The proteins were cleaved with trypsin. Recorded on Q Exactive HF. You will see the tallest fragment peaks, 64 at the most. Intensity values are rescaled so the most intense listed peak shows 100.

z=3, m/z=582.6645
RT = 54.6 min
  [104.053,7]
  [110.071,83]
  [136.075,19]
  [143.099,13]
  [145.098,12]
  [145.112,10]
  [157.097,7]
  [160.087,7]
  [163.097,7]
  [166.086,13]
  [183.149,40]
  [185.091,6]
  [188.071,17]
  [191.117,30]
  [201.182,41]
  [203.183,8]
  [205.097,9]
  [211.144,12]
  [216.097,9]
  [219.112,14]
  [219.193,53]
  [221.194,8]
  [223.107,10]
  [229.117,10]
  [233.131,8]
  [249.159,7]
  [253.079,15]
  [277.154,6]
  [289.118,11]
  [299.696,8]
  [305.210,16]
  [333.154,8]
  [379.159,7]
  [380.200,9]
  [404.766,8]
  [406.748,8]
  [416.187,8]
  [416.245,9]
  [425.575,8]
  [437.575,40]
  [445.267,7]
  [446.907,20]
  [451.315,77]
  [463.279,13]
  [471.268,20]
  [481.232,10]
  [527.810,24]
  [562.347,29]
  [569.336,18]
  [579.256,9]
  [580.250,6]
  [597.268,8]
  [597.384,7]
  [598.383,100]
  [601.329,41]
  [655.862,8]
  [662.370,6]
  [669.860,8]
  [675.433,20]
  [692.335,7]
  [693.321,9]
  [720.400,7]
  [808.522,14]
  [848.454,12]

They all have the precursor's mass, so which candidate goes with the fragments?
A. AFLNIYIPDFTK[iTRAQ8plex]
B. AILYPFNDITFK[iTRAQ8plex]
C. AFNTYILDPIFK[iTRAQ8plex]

C, peptide AFNTYILDPIFK[iTRAQ8plex].

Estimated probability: 0.99
Peak assignments: 451.315 = y1, 598.383 = y2, 299.696 = y2 2+, 808.522 = y4, 404.766 = y4 2+, 219.112 = b2, 333.154 = b3, 597.268 = b5, 416.187 = b4-H2O, 579.256 = b5-H2O, 580.250 = b5-NH3, 692.335 = b6-H2O, 693.321 = b6-NH3, 191.117 = a2, 379.159 = int NTY, 136.075 = Imm-Y, 305.210 = whole tag